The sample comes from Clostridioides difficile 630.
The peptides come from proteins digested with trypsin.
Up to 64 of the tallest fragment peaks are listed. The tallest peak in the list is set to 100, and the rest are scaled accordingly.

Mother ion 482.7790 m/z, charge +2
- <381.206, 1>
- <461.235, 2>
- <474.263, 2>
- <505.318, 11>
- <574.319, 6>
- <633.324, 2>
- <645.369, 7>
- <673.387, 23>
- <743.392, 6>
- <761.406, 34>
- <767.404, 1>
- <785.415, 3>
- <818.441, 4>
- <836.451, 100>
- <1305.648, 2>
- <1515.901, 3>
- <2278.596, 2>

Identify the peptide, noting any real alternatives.
KYVLAGEGK (very strong, 99%)

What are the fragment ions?
y8 at 836.451, y7 at 673.387, y6 at 574.319, b8 at 818.441, precursor-NH3^2+ at 474.263, y5 at 461.235

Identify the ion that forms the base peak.
m/z 836.451 is labelled y8, which refers to the last 8 residues (YVLAGEGK), charge 1+.